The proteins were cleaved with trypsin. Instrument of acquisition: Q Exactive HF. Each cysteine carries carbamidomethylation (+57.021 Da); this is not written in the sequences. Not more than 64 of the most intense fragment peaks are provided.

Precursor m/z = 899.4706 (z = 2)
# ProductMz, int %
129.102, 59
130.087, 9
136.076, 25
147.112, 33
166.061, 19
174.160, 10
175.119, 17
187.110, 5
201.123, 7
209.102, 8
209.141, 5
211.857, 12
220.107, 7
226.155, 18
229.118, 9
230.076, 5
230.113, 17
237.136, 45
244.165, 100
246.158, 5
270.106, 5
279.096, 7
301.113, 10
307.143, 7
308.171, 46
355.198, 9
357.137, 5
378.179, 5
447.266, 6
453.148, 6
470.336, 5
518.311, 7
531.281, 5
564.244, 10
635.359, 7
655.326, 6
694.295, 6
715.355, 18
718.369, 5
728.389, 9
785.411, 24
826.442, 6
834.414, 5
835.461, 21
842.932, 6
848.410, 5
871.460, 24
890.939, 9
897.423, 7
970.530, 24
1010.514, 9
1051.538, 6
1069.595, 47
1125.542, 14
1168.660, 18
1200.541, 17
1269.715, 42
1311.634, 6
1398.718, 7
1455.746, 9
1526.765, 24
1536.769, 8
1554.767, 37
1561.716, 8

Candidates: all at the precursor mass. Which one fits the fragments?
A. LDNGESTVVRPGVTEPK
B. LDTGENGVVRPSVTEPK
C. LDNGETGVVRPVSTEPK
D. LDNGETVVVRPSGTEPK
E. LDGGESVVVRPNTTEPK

Candidate D: LDNGETVVVRPSGTEPK. Matches among the b and y ions: 9 for A, 7 for B, 10 for C, 15 for D and 7 for E.

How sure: very strong, 99%
Assigned peaks: 147.112 = y1 | 244.165 = y2 | 531.281 = y5 | 715.355 = y7 | 871.460 = y8 | 970.530 = y9 | 1069.595 = y10 | 1168.660 = y11 | 1269.715 = y12 | 635.359 = y12^2 | 728.389 = y14^2 | 785.411 = y15^2 | 842.932 = y16^2 | 229.118 = b2 | 1554.767 = b15 | 129.102 = y1-H2O | 130.087 = y1-NH3 | 226.155 = y2-H2O | 355.198 = y3-H2O | 834.414 = y16-NH3^2 | 1536.769 = b15-H2O | 201.123 = a2 | 1526.765 = a15 | 230.076 = internal DN | 301.113 = internal NGE